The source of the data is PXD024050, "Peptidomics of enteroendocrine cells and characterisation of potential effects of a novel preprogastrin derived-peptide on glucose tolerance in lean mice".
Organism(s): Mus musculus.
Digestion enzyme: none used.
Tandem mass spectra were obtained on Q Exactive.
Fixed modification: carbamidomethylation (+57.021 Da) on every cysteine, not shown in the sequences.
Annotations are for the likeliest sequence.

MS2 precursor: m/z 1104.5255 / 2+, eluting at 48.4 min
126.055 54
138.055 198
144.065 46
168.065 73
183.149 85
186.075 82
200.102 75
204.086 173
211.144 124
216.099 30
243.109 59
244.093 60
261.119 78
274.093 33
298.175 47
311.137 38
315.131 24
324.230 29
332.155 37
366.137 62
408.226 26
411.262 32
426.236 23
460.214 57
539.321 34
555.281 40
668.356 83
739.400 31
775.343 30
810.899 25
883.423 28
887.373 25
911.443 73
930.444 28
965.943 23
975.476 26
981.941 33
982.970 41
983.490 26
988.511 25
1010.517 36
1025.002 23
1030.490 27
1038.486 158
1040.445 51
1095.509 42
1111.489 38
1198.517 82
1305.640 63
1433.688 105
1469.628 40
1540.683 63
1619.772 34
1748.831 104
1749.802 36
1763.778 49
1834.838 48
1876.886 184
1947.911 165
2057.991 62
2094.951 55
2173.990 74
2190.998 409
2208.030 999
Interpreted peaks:
261.119 → y(2) +QN
332.155 → y(3) +A
460.214 → y(4) +Q
775.343 → y(6) +WE
1040.445 → y(8) +HQ
1111.489 → y(9) +A
1198.517 → y(10) +S
1469.628 → y(13) +GDV
1540.683 → y(14) +A
2094.951 → y(19)
211.144 → b(2) +LP
324.230 → b(3) +L
411.262 → b(4) +S
539.321 → b(5) +Q
668.356 → b(6) +E
739.400 → b(7) +A
911.443 → b(9) +GD
1010.517 → b(10) +V
1305.640 → b(13) +SAH
1433.688 → b(14) +Q
1619.772 → b(15) +W
1748.831 → b(16) +E
1876.886 → b(17) +Q
1947.911 → b(18) +A
1038.486 → b(19)²⁺ +Q
243.109 → y(2)-H2O
244.093 → y(2)-NH3
315.131 → y(3)-NH3
930.444 → b(17)-NH3²⁺
965.943 → b(18)-NH3²⁺
2057.991 → b(19)-H2O
183.149 → a(2)
1095.509 → prec-H2O²⁺
2208.030 → prec
200.102 → internal QA
216.099 → internal SQ
298.175 → internal PLS
426.236 → internal PLSQ
Assignment: LPLSQEAGDVSAHQWEQAQN
Match probability: 0.90
Other possibilities: none
Modified residues: none
Formula: C94H142N28O34
Calculated monoisotopic mass: 2207.0243 Da
Error: +5.5 ppm
Matched intensity: 66%
Cleavages seen: 18 of 19
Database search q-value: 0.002
Source protein: Matrilysin (Mmp7, Q10738)
Residues: 18-37
Taxon: Mus musculus
Precursor neutral mass: 2207.036 Da
Order not fixed by the main ion series: G8-D9